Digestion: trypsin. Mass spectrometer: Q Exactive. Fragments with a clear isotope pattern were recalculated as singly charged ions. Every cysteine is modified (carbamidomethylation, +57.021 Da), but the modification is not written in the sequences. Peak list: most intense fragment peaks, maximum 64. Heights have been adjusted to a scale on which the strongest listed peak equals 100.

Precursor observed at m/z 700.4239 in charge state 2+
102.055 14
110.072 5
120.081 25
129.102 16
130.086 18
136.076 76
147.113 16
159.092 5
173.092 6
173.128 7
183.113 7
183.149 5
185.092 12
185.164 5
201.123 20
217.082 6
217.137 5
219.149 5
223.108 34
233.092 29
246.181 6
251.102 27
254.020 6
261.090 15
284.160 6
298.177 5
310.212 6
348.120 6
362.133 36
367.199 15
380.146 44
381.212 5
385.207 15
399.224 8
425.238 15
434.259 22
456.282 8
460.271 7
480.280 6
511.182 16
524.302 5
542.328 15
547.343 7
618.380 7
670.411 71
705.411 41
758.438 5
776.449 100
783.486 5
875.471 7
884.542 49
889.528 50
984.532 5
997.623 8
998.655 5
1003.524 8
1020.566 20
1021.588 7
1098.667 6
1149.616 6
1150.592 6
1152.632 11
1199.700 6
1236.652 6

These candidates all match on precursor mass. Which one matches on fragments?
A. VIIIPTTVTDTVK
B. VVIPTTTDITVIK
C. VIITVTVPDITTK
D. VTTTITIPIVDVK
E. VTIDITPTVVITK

(D)
b and y ion matches: 2 for A, 1 for B, 1 for C, 9 for D and 3 for E.

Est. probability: 99%
Annotated peaks: 129.102 y1-H2O; 130.086 y1-NH3; 147.113 y1; 173.128 a2; 183.113 b2-H2O; 201.123 b2; 246.181 y2; 284.160 b3-H2O; 310.212 internal PIV; 385.207 b4-H2O; 425.238 internal PIVD; 434.259 y8-NH3++; 460.271 y4; 670.411 y6; 783.486 y7; 884.542 y8; 997.623 y9; 1098.667 y10